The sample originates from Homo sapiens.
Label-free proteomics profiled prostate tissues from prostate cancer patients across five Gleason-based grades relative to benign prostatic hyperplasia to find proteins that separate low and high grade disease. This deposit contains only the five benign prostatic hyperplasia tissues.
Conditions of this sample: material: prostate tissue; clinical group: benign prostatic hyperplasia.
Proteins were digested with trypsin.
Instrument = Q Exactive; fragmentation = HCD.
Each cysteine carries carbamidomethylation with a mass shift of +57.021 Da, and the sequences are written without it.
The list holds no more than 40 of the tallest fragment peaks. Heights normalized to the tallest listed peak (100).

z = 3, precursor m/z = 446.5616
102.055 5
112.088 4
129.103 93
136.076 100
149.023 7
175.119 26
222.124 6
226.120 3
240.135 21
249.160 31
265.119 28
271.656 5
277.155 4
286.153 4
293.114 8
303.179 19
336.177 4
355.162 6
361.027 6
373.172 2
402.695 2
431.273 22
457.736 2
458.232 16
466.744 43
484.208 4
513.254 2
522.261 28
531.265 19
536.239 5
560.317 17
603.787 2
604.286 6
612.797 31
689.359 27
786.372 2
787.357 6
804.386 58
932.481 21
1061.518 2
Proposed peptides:
1. IYEKDEEKQR (99%)
Modifications: none
Molecular formula: C57H92N16O21
Monoisotopic mass: 1336.6623 Da
From protein: Glyoxalase domain-containing protein 4 (GLOD4, Q9HC38)
Protein positions: 178-187
Observed mass: 1336.663 Da
Order not fixed by the main ion series: none
Assigned peaks: 175.119 is y1; 303.179 is y2; 431.273 is y3; 560.317 is y4; 689.359 is y5; 804.386 is y6; 402.695 is y6 2+; 932.481 is y7; 466.744 is y7 2+; 1061.518 is y8; 531.265 is y8 2+; 612.797 is y9 2+; 277.155 is b2; 286.153 is y2-NH3; 271.656 is y4-H2O 2+; 336.177 is y5-H2O 2+; 786.372 is y6-H2O; 787.357 is y6-NH3; 457.736 is y7-H2O 2+; 458.232 is y7-NH3 2+; 522.261 is y8-H2O 2+; 603.787 is y9-H2O 2+; 604.286 is y9-NH3 2+; 249.160 is a2; 265.119 is int. YE-CO; 293.114 is int. YE; 355.162 is int. EKD-H2O; 373.172 is int. EKD; 536.239 is int. YEKD; 102.055 is Imm-E; 112.088 is Imm-R-NH3; 136.076 is Imm-Y